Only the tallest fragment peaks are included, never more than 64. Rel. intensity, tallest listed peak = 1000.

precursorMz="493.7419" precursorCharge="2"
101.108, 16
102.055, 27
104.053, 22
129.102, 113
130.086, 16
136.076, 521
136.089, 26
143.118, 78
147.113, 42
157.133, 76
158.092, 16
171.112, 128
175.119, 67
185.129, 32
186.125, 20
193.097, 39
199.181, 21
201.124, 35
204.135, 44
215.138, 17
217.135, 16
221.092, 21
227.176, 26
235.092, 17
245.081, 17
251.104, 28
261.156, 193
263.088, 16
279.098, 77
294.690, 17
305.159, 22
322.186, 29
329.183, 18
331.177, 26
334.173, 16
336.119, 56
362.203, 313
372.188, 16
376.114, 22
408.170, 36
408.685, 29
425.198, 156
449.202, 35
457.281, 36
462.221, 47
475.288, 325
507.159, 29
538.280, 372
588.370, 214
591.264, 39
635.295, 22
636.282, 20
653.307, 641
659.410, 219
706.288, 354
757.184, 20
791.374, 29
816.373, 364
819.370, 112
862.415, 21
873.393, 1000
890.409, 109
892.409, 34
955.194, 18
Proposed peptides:
1. LGYDICFR (high, 99%)
Precursor mass error: +0.1 ppm
Intensity explained: 57%
Cleavages seen: 7 of 7
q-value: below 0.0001
From protein: Twitching motility protein (Amuc_0165, B2ULW5)
Position in protein: 97-104
Neutral mass: 985.469 Da
Ions assigned: y(1) (175.119); y(2) (322.186); y(3) (425.198); y(4) (538.280); y(5) (653.307); y(6) (816.373); y(6)++ (408.685); y(7) (873.393); b(2) (171.112); b(3) (334.173); b(4) (449.202); y(1)-NH3 (158.092); y(2)-NH3 (305.159); y(3)-NH3 (408.170); y(5)-H2O (635.295); y(5)-NH3 (636.282); a(2) (143.118); GY-CO internal (193.097); GY internal (221.092); YD-CO internal (251.104); YD internal (279.098); GYD internal (336.119); immonium Y (136.076)
Likely also present: KAMMEDIAILTGGK/3 at m/z 493.26, with y(1) (147.113); y(2) (204.135); y(3) (261.156); b(3) (331.177); y(4) (362.203); b(4) (462.221); y(5) (475.288); y(6) (588.370); b(5) (591.264); y(7) (659.410); b(6) (706.288); b(7) (819.370); b(8) (890.409)

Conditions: Sampled organism(s): Akkermansia muciniphila ATCC BAA-835. Sample details: strain: MucT (ATCC BAA-835); material: cells; medium: basal medium; treatment: vehicle control; time: 12 h. Proteins were digested with trypsin. Instrument used: Orbitrap Exploris 480. Fragmentation used: HCD.